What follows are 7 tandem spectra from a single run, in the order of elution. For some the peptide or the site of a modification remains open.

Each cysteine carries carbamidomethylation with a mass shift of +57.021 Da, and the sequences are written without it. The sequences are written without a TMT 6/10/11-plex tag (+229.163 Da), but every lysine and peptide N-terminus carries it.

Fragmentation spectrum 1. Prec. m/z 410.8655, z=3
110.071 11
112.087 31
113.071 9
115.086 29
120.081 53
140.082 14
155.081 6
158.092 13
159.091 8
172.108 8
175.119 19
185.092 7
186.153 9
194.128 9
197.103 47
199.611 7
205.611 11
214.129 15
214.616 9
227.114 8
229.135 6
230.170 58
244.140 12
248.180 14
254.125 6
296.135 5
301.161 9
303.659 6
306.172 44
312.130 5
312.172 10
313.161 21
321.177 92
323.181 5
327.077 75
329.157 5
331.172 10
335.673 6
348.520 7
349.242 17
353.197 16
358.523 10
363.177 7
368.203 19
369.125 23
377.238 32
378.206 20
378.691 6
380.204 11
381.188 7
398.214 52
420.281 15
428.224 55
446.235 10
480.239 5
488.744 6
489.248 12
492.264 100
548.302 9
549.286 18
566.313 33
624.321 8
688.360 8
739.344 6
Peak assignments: 492.264 -> b2 | 321.177 -> y6-H3PO4(2+) | 230.170 -> cleaved tag | 428.224 -> y4-H3PO4 | 120.081 -> immonium F | 398.214 -> int GRPS | 377.238 -> b1 | 112.087 -> immonium R-NH3 | 378.206 -> prec-H3PO4(3+) | 175.119 -> y1 | 549.286 -> b3 | 349.242 -> a1 | 353.197 -> b4(2+) | 158.092 -> y1-NH3 | 244.140 -> y2-H3PO4 | 331.172 -> y3-H3PO4 | 214.616 -> y4-H3PO4(2+) | 688.360 -> b4-NH3 | 378.691 -> y7-H3PO4(2+) | 329.157 -> int DGR
Best match: FDGRPSS[+79.9663]R
Posterior probability: 90%
Other candidates: FDGRPS[+79.9663]SR (10%)
The peaks do not settle the modification site.
Precursor error: -0.8 ppm
Residues whose order the peaks leave open: P5-S7

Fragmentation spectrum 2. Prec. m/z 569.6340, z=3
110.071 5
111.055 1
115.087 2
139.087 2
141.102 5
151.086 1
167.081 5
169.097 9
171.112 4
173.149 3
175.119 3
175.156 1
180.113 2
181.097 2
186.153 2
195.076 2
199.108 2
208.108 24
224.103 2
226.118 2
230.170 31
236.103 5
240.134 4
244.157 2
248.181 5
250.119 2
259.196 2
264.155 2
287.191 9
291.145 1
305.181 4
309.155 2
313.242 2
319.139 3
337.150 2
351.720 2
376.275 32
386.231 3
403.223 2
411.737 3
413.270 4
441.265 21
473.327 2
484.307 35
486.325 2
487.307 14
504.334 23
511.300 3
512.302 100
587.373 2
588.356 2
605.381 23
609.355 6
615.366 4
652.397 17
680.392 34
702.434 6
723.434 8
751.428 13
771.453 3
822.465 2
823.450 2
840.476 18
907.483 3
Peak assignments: 512.302 -> b4 | 484.307 -> a4 | 680.392 -> b6 | 376.275 -> y1 | 230.170 -> cleaved tag | 605.381 -> y3 | 504.334 -> y2 | 441.265 -> b3 | 652.397 -> a6 | 487.307 -> y2-NH3 | 751.428 -> b7 | 287.191 -> b1 | 169.097 -> int AP | 723.434 -> a7 | 702.434 -> y4 | 609.355 -> b5 | 141.102 -> int AP-CO | 240.134 -> int APA | 171.112 -> int PT-CO | 413.270 -> a3 | 907.483 -> b9-H3PO4 | 386.231 -> y5-H3PO4(2+) | 771.453 -> y5-H3PO4 | 351.720 -> y4(2+) | 199.108 -> int PT | 588.356 -> y3-NH3 | 226.118 -> int PGA | 587.373 -> y3-H2O | 181.097 -> int PT-H2O | 244.157 -> y2-NH3(2+) | 486.325 -> y2-H2O | 259.196 -> a1
Best match: GPGAPAASS[+79.9663]PTQK
Posterior probability: 95%
Precursor error: -0.2 ppm
Residues whose order the peaks leave open: P2-G3, S8-S9

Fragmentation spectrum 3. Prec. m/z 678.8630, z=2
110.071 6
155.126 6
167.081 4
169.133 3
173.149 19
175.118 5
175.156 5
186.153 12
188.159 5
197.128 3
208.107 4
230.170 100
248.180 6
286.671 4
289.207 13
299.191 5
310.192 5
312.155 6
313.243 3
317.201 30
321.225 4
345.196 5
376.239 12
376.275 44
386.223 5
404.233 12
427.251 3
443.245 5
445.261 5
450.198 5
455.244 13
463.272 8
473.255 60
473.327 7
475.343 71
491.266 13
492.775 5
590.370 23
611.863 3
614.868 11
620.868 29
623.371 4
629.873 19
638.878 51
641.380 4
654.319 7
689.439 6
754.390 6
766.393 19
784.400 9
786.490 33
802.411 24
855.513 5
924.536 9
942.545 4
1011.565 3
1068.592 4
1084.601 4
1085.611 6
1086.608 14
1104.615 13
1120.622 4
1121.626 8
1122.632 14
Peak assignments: 230.170 -> cleaved tag | 475.343 -> y2 | 473.255 -> b3 | 376.275 -> y1 | 786.490 -> y5-H3PO4 | 629.873 -> prec-H3PO4(2+) | 455.244 -> b3-H2O | 784.400 -> b6-H3PO4 | 445.261 -> a3
Best match: AGDVET[+79.9663]VK
Posterior probability: 60%

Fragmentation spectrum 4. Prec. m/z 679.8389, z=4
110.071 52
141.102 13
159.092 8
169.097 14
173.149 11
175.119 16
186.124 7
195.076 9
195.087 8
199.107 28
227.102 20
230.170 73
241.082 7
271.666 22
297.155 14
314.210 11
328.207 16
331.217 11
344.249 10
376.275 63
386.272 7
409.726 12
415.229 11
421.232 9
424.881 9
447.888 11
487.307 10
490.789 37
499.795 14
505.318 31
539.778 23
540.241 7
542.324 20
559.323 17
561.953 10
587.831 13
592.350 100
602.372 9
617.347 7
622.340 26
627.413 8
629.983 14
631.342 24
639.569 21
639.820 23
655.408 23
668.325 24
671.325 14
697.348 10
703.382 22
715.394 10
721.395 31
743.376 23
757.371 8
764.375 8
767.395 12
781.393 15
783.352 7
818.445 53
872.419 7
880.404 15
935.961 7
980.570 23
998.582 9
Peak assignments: 592.350 -> y3 | 230.170 -> cleaved tag | 376.275 -> y1 | 818.445 -> y5 | 110.071 -> immonium H | 490.789 -> b7-H3PO4(2+) | 721.395 -> y4 | 505.318 -> y2 | 199.107 -> int PE-CO | 631.342 -> b10-H3PO4(2+) | 980.570 -> b7-H3PO4 | 655.408 -> b4-H3PO4 | 539.778 -> b7(2+) | 271.666 -> b3-H3PO4(2+) | 703.382 -> y4-H2O | 542.324 -> b3-H3PO4 | 227.102 -> int PE | 559.323 -> b8-H3PO4(2+) | 328.207 -> b4-H3PO4(2+) | 297.155 -> int PAQ | 671.325 -> b10-H2O(2+) | 169.097 -> int PA | 587.831 -> b9-H3PO4(2+) | 141.102 -> int PA-CO | 409.726 -> y5(2+) | 487.307 -> y2-H2O | 715.394 -> b12-H3PO4(2+) | 424.881 -> b9(3+) | 764.375 -> b12(2+) | 195.087 -> int HG | 540.241 -> int PAQEN | 386.272 -> b1
Best match: RSS[+79.9663]LPLDHGSPAQENPESEK
Posterior probability: 70%
Other candidates: RS[+79.9663]SLPLDHGSPAQENPESEK (30%)
The peaks do not settle the modification site.

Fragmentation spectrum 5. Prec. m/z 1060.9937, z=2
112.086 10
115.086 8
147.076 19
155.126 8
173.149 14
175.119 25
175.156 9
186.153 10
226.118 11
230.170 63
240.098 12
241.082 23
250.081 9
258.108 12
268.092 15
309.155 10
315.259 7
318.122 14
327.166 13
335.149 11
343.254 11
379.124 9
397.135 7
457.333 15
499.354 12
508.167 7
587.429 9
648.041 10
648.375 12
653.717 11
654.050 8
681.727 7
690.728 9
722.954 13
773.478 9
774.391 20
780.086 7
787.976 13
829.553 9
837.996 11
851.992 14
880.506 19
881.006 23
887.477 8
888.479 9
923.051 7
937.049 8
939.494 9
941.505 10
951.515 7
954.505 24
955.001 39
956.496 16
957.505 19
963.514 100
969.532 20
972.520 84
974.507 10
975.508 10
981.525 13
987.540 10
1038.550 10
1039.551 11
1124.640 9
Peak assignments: 230.170 -> cleaved tag | 175.119 -> y1 | 969.532 -> b7-H3PO4 | 774.391 -> y6 | 957.505 -> y8-H3PO4 13C | 956.496 -> y8-H3PO4 | 318.122 -> y2-NH3 | 499.354 -> b2 | 343.254 -> b1 | 335.149 -> y2 | 112.086 -> immonium R-NH3 | 888.479 -> y7 13C | 887.477 -> y7 | 315.259 -> a1
Best match: LRGQS[+79.9663]TDS[+79.9663]LPQTICR
Posterior probability: 55%
Other candidates: LRGQST[+79.9663]DS[+79.9663]LPQTICR (35%)
The peaks do not settle the modification site.

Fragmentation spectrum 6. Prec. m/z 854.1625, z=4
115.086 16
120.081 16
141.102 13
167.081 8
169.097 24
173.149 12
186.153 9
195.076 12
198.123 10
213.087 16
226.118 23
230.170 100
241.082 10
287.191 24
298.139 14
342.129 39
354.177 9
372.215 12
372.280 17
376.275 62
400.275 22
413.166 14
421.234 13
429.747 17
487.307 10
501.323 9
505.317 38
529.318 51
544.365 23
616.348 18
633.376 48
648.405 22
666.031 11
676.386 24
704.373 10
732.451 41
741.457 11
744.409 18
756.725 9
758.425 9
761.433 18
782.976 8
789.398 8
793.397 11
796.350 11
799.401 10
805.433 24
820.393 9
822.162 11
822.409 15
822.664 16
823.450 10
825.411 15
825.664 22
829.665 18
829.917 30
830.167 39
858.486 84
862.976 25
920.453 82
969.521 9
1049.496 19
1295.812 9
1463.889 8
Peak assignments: 230.170 -> cleaved tag | 858.486 -> y5 | 920.453 -> b6 | 376.275 -> y1 | 529.318 -> b3 | 633.376 -> y3 | 830.167 -> prec-H3PO4(4+) 13C2 | 505.317 -> y2 | 829.917 -> prec-H3PO4(4+) 13C | 862.976 -> y13(2+) | 805.433 -> b5 | 287.191 -> b1 | 676.386 -> b4 | 169.097 -> int PA | 226.118 -> int QP | 400.275 -> b2 | 1049.496 -> b7 | 829.665 -> prec-H3PO4(4+) | 616.348 -> y3-NH3 | 744.409 -> y4-NH3 | 761.433 -> y4 | 429.747 -> y5(2+) | 372.280 -> a2 | 120.081 -> immonium F | 141.102 -> int PA-CO | 421.234 -> y5-NH3(2+) | 372.215 -> y4-H2O(2+) | 666.031 -> y15(3+) | 796.350 -> b12-H3PO4(2+) | 704.373 -> y16(3+) | 198.123 -> int QP-CO | 487.307 -> y2-H2O | 501.323 -> a3 | 969.521 -> y6-NH3 | 354.177 -> int QPQ
Best match: GIEFEDESS[+79.9663]DRDARPALETQPQQEK
Posterior probability: 55%
Other candidates: GIEFEDES[+79.9663]SDRDARPALETQPQQEK (45%)
The peaks do not settle the modification site.

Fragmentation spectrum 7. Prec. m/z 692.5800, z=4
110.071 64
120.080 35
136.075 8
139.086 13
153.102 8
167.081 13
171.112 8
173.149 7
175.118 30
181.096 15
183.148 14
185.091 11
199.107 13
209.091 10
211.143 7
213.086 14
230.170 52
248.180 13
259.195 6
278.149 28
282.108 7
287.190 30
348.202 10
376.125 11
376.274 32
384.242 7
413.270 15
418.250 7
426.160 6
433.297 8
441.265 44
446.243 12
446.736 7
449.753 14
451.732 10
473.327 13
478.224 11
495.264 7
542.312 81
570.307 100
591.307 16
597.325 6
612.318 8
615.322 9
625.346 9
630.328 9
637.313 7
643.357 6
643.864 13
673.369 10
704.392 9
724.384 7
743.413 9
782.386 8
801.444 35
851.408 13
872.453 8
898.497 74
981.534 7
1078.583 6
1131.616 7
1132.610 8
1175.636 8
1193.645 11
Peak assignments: 570.307 -> b4 | 542.312 -> a4 | 898.497 -> y8 | 110.071 -> immonium H | 230.170 -> cleaved tag | 441.265 -> b3 | 801.444 -> y7 | 287.190 -> b1 | 175.118 -> y1 | 591.307 -> y5 | 413.270 -> a3 | 181.096 -> int PT-H2O | 213.086 -> int PD | 449.753 -> y8(2+) | 183.148 -> int PL-CO | 851.408 -> b7-H3PO4 | 199.107 -> int PT | 478.224 -> y4 | 376.125 -> int PPT[+79.9663] | 185.091 -> int PD-CO | 348.202 -> int PLH | 704.392 -> y6 | 782.386 -> b6 | 1175.636 -> y11-H3PO4 | 171.112 -> int PT-CO | 637.313 -> y11(2+) | 981.534 -> y9-H3PO4 | 211.143 -> int PL | 384.242 -> b2 | 259.195 -> a1 | 643.357 -> int PTPLHP | 1078.583 -> y10-H3PO4
Best match: GPGEPDS[+79.9663]PTPLHPPT[+79.9663]PPILSTDR
Posterior probability: 65%
Other candidates: GPGEPDS[+79.9663]PT[+79.9663]PLHPPTPPILSTDR (20%); GPGEPDSPT[+79.9663]PLHPPT[+79.9663]PPILSTDR (15%)
The peaks do not settle the modification site.

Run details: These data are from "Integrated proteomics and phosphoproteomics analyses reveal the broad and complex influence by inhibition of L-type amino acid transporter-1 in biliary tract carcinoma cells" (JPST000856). The sample analysed here came from Homo sapiens. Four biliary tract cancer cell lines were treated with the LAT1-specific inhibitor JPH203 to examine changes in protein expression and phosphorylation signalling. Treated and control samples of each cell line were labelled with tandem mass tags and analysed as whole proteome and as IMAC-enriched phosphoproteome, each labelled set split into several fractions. The sample: strain: HuCCT1; material: biliary tract cancer cells; extract: IMAC phosphopeptide enrichment. enzyme=trypsin. Instrument used: Q Exactive.